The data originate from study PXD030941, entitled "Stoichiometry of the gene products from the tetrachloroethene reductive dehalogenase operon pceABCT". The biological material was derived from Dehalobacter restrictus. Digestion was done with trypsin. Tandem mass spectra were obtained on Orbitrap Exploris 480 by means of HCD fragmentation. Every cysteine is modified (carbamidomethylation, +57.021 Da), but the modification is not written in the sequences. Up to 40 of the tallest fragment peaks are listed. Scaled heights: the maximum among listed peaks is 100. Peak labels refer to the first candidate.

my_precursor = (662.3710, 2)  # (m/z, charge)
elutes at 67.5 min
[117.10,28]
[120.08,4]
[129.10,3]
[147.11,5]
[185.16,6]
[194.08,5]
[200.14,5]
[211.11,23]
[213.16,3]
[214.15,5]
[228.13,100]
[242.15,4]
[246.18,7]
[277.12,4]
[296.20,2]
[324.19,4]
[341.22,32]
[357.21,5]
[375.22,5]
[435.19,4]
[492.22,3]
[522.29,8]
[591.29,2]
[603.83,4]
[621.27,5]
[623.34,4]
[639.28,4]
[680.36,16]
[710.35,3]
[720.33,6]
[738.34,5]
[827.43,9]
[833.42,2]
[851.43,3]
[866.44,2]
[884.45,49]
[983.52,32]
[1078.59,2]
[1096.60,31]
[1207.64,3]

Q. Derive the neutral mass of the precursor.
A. Mass (neutral) 1322.727 Da, computed as (m/z − 1.00728) × 2.

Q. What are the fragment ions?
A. 147.11 [y1 +K], 246.18 [y2 +V], 375.22 [y3 +E], 522.29 [y4 +F], 623.34 [y5 +T], 680.36 [y6 +G], 827.43 [y7 +F], 884.45 [y8 +G], 983.52 [y9 +V], 1096.60 [y10 +L], 228.13 [b2 +VQ], 341.22 [b3 +L], 129.10 [y1-H2O], 357.21 [y3-H2O], 866.44 [y8-H2O], 1078.59 [y10-H2O], 1207.64 [y11-NH3], 603.83 [y11-H2O++], 211.11 [b2-NH3], 324.19 [b3-NH3], 200.14 [a2], 185.16 [int. LV-CO], 213.16 [int. LV], 214.15 [int. QL-CO], 242.15 [int. QL], 277.12 [int. FE], 435.19 [int. GTFE], 120.08 [Imm-F]

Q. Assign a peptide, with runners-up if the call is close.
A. VQLVGFGTFEVK
Match confidence: 0.99
Alternatives: nothing close

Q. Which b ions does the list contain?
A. b2 and b3.

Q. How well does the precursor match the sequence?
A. The calculated value is m/z 662.3690, and the resulting error is +3.0 ppm.

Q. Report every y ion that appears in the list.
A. y1, y2, y3, y4, y5, y6, y7, y8, y9 and y10.

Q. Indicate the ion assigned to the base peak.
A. m/z 228.13, ion b2, the first 2 residues (VQ), charge 1+.